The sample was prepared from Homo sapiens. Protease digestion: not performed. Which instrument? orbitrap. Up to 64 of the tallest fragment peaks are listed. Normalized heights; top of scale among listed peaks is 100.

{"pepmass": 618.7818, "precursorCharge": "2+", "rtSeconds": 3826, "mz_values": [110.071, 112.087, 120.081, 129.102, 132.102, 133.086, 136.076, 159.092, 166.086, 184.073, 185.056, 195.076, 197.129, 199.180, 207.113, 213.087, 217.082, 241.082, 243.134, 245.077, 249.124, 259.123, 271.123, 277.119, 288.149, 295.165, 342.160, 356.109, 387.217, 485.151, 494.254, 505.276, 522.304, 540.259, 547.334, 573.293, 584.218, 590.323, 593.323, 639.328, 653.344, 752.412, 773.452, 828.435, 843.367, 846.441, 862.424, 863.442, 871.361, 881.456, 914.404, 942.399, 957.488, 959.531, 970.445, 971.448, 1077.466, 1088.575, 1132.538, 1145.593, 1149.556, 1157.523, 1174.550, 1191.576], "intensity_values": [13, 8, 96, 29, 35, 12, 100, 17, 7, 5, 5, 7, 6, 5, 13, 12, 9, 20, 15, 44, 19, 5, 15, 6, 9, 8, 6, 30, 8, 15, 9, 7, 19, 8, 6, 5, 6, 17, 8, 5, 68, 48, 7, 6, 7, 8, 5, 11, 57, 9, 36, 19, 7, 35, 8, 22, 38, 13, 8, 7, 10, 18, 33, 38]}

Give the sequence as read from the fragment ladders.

Precursor neutral mass is 1235.549 Da (m/z 618.7818, charge state 2+).

y ladder (C-terminus first), start = water + proton (19.018):
y1 132.102: +113.084 = L/I
y2 295.165: +163.063 = Y
y4 522.304: +227.139 = a gap (could be A + R, or L/I + N, or Q + V, in either order)
y5 653.344: +131.040 = M
y6 752.412: +99.068 = V
y7 881.456: +129.044 = E
Delta mass, final y ion to intact peptide (MH+): 355.10 = a gap, left open

b-ion ladder, read starting at the N-terminus, from a single proton (1.007):
b2 241.082: +240.075 = a gap (could be C + H, in either order)
b3 356.109: +115.027 = D
b4 485.151: +129.042 = E
b5 584.218: +99.067 = V
b7 871.361: +287.143 = a gap (could be M + R, or T + W, in either order)
b8 942.399: +71.038 = A
Subtract the last b ion from the whole peptide (MH+, less water): 276.15 = a gap (could be L/I + Y, in either order)

Joining the ladders at b 871.361 and y 522.304: 156.10 = R

These steps get as far as {240.075}DEVMRAYL, leaving the gaps open. I and L are not distinguished.

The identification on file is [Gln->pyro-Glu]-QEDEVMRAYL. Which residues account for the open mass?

- [Gln->pyro-Glu]-QE: calculated 240.075, observed 240.075
Peptide mass: 1235.549 Da (calculated).

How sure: near certain, 99%
Assigned peaks:
112.087	imm R-NH3
132.102	y1
136.076	imm Y
213.087	a2
241.082	b2
295.165	y2
356.109	b3
387.217	int(VMR)
485.151	b4
505.276	y4-NH3
522.304	y4
584.218	b5
653.344	y5
752.412	y6
843.367	a7
863.442	y7-H2O
871.361	b7
881.456	y7
914.404	a8
942.399	b8